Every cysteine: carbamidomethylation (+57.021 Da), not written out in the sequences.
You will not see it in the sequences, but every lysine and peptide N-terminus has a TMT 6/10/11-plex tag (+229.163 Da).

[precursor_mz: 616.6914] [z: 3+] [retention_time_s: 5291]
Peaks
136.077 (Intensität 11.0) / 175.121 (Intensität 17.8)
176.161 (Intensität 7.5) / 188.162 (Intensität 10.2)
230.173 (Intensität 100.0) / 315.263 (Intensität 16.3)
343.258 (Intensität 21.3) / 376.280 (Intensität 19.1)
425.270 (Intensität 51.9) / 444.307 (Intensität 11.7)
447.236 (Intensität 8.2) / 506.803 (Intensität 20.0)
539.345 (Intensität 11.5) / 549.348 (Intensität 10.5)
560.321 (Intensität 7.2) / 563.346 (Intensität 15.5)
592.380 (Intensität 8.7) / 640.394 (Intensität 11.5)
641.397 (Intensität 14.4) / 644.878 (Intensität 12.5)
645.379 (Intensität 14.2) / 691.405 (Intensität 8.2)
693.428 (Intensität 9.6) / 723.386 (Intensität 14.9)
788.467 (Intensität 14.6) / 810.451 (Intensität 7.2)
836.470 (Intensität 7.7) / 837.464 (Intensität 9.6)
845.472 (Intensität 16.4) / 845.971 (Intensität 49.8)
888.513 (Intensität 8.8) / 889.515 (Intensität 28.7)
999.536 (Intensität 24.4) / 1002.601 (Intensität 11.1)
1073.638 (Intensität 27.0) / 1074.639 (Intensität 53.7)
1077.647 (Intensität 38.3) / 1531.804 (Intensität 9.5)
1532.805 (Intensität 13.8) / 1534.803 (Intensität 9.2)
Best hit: FKDYIYLGSQR - very strong
Calculated mass: 1847.0347 Da; Share of listed intensity explained: 40%; Bond coverage: 6 of 10; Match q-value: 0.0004; Precursor neutral mass: 1847.052 Da
Fragment matches: Y immonium at 136.077, y1 at 175.121, whole tag at 230.173, b3++ at 425.270, y4 at 447.236, b4++ at 506.803, y5 at 560.321, b5++ at 563.346, b6++ at 644.878, b6++ isotope at 645.379, y6 at 723.386, y7 at 836.470, y8 at 999.536

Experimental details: The specimen is from Desulfitobacterium hafniense DCB-2. Sample details: strain: DCB-2; material: cells; extract: OFF-Gel peptide fraction; fraction: 12. Protease for the digest: trypsin. MS2 spectra: HCD, acquired on Orbitrap Fusion Lumos.